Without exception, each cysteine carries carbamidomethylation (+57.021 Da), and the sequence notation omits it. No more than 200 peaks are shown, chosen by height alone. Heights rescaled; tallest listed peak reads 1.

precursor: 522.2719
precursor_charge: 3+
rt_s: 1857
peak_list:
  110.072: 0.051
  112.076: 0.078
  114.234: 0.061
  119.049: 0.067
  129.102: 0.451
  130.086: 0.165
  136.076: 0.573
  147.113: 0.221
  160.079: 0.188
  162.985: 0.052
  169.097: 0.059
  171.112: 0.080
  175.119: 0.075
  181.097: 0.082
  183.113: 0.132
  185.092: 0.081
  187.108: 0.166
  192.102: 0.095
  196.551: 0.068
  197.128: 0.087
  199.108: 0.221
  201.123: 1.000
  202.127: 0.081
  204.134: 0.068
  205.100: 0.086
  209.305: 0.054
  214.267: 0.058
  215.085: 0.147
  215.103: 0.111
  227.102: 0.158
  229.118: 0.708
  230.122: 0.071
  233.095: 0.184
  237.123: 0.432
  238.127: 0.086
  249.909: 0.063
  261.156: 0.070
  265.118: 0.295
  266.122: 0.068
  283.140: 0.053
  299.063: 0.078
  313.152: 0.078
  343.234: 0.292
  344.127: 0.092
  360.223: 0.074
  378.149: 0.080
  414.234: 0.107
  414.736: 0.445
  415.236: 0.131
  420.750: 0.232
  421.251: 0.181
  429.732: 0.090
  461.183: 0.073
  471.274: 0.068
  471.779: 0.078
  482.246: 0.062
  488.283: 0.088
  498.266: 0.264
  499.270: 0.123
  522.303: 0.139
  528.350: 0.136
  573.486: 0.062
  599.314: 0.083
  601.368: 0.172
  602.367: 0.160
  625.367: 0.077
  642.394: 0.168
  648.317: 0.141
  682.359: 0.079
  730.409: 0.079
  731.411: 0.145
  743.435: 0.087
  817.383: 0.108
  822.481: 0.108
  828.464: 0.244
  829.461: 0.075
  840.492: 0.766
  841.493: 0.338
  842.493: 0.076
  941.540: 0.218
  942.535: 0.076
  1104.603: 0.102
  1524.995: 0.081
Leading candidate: VEMTYTPTNGKPVK
Chance of being right: 99%
Modifications: none
Monoisotopic mass: 1563.7967 Da
Precursor mass error: -1.8 ppm
Matched intensity: 64%
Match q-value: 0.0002
From protein: Isocitrate dehydrogenase [NADP] (IDH1, A0A671YFF8)
Position in protein: 158-171
Organism: Sparus aurata
Neutral mass: 1563.794 Da
Peaks accounted for:
* 147.113 = y1
* 343.234 = y3
* 528.350 = y5
* 642.394 = y6
* 743.435 = y7
* 840.492 = y8
* 420.750 = y8^2+
* 941.540 = y9
* 471.274 = y9^2+
* 1104.603 = y10
* 229.118 = b2
* 129.102 = y1-H2O
* 130.086 = y1-NH3
* 625.367 = y6-NH3
* 822.481 = y8-H2O
* 201.123 = a2
* 171.112 = int TP-CO
* 181.097 = int TP-H2O
* 197.128 = int PV
* 199.108 = int TP
* 205.100 = int MT-CO
* 215.085 = int MT-H2O
* 233.095 = int MT
* 237.123 = int TY-CO
* 265.118 = int TY
* 313.152 = int PTN
* 498.266 = int PTNGK
* 136.076 = imm Y
* 202.127 = a2 13C
* 230.122 = b2 13C
* 238.127 = int TY-CO 13C
* 266.122 = int TY 13C
* 421.251 = y8^2+ 13C
* 471.779 = y9^2+ 13C
* 499.270 = int PTNGK 13C
* 841.493 = y8 13C
* 842.493 = y8 13C2

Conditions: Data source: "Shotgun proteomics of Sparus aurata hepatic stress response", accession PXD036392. Organism: Sparus aurata. Protease: trypsin. These spectra were measured on Q Exactive.